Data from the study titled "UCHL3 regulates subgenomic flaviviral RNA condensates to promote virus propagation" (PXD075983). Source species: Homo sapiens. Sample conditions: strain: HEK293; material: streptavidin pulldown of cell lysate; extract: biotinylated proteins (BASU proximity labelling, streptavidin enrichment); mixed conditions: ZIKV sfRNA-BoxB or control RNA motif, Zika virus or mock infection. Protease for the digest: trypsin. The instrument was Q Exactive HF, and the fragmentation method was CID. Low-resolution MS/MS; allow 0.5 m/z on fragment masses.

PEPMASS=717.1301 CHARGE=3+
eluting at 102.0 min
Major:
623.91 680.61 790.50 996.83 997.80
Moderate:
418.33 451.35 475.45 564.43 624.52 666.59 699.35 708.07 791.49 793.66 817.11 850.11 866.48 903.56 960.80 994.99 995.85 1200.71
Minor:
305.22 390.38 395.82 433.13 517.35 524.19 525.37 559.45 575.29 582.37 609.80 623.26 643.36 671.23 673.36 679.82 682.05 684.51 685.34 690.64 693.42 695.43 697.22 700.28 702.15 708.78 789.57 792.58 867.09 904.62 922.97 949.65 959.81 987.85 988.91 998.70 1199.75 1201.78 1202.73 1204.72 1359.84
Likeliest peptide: [TMTpro]-IVK[TMTpro]PAEIPELK[TMTpro]
Conf.: near certain, 99%
Close rivals: none
PTMs: a TMTpro tag on the N-terminus, a TMTpro tag on K3 and a TMTpro tag on K11
Molecular formula: C82[13C]21H176N16[15N]6O25
Share of listed intensity explained: 58%
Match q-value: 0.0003
Organism: Homo sapiens
Neutral mass: 2148.368 Da
Peak labels:
ion	m/z
a1	390.38
y4++	395.82
b1	418.33
y1	451.35
b3++	475.45
b2	517.35
b5++	559.45
y2	564.43
b6++	623.91
b7++	680.61
y3	693.42
y4	790.50
y4 13C	791.49
b9++	793.66
y9++	817.11
b10++	850.11
y10++	866.48
y5	903.56
y5 13C	904.62
b3	949.65
y8	1200.71
y8 13C	1201.78
b7	1359.84